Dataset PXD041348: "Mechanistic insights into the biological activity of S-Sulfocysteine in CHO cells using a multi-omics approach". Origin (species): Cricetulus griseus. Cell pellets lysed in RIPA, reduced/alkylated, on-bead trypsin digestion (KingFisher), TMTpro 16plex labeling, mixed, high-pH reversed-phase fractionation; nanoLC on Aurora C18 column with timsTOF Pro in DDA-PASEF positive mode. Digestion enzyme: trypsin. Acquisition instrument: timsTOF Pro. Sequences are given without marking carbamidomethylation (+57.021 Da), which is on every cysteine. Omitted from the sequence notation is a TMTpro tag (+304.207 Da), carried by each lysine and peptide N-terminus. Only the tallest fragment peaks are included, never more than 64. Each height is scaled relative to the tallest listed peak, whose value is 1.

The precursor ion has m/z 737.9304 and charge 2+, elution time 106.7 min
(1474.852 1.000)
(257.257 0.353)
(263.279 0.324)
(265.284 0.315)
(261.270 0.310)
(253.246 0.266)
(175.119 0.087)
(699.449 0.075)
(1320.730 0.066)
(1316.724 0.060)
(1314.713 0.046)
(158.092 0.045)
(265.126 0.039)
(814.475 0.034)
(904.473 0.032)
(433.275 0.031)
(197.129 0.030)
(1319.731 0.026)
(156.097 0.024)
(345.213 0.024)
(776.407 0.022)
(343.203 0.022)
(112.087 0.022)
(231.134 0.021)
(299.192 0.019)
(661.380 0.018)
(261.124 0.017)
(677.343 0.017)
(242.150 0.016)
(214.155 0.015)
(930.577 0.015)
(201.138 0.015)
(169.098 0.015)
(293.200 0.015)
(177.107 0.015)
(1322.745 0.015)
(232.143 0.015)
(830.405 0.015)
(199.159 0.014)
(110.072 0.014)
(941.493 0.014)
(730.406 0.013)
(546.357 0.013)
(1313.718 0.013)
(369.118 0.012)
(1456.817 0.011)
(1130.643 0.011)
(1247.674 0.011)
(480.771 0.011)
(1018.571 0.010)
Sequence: QLDDQILIGR (prob. 0.90)
Mods: only the fixed ones | Error: -0.9 ppm | Explained intensity: 39% | Bond coverage: 8 of 9 | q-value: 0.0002 | Precursor neutral mass: 1473.846 Da
Peak identities:
ion	m/z
prec	1474.852
y1	175.119
y6	699.449
y1-NH3	158.092
y7	814.475
b5	904.473
b1	433.275
b4	776.407
imm. R-NH3	112.087
b3	661.380
y2	232.143
b2	546.357
b7	1130.643